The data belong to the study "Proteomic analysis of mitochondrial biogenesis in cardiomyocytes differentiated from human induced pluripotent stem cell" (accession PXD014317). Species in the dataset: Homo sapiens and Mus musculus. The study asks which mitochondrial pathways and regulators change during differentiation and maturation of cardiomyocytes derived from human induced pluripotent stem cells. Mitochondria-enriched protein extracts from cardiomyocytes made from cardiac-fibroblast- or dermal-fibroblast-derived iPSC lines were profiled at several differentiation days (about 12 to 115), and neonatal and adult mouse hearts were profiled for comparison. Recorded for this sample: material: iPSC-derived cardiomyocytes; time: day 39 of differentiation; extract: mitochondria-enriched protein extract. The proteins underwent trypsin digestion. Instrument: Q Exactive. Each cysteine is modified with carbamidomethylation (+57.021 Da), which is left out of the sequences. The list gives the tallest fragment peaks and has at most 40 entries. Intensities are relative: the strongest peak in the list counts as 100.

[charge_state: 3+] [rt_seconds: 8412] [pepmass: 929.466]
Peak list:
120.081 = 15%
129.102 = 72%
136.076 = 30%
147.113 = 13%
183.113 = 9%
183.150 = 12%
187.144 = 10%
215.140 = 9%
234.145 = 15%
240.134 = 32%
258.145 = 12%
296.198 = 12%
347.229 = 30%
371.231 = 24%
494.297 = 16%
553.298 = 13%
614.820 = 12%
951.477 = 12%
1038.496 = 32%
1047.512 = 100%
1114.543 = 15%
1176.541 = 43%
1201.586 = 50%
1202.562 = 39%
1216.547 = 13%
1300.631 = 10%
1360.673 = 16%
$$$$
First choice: EKIPLQM(ox)EELSTAVYSNDDLFISK (confidence 90%)
Modifications: oxidation on M7; Formula: C123H196N28O43S; Matched intensity: 44%; Backbone bonds with an ion: 9 of 23; Protein's organism: Homo sapiens; Order not fixed by the main ion series: E1-K2, P4-E9, L10-A13, V14-S16, N17-L20
Peaks accounted for: 129.102 y1-H2O, 240.134 b2-H2O, 347.229 y3, 136.076 imm(Y), 371.231 b3, 494.297 y4, 120.081 imm(F), 234.145 y2, 1114.543 b9, 147.113 y1, 951.477 y8, 258.145 b2, 1300.631 y11